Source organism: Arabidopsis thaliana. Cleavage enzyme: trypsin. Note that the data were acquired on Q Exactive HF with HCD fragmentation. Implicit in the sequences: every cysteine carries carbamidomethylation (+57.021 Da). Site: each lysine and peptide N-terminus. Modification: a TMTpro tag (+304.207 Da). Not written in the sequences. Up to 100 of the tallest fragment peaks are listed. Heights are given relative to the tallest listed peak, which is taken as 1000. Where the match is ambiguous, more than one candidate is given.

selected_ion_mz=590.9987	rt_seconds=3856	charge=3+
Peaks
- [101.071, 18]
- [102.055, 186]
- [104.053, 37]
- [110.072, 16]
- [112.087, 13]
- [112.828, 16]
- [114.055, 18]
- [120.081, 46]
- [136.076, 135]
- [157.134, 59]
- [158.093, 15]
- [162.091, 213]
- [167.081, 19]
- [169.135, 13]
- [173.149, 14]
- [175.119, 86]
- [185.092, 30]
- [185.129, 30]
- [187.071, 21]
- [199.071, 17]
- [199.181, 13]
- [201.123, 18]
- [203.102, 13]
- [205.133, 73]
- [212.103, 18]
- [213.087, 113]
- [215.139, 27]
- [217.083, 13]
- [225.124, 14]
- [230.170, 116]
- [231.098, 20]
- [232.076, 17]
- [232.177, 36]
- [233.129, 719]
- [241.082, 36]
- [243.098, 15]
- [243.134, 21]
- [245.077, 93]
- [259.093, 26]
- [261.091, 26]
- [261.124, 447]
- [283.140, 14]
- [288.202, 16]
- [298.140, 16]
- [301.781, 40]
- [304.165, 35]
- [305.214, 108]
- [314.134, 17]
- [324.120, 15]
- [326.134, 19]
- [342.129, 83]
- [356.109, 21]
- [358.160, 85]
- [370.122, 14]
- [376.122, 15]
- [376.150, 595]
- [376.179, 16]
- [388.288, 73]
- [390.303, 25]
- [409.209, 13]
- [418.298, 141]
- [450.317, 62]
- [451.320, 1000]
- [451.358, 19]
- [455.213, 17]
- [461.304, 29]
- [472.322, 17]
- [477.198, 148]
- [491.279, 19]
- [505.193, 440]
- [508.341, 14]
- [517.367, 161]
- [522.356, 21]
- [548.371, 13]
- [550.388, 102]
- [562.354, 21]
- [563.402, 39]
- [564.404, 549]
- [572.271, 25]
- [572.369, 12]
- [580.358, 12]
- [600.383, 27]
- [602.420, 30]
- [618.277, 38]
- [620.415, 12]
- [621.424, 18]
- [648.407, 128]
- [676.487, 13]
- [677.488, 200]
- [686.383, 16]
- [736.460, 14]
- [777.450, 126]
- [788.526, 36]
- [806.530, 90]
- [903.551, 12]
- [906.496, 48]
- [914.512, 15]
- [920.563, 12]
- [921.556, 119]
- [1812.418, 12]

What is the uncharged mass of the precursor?
It is 1769.974 Da, since (m/z − 1.00728) × 3 gives that value.

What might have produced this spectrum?
IVMEEEDAVK
Assignment confidence: 99%
Close rivals: nothing close

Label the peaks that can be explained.
451.320 → y1
550.388 → y2
621.424 → y3
418.298 → b1
517.367 → b2
648.407 → b3
777.450 → b4
906.496 → b5
390.303 → a1
620.415 → a3
102.055 → imm. E
104.053 → imm. M
305.214 → intact tag

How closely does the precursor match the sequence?
Computed m/z 590.9983, giving +0.7 ppm error.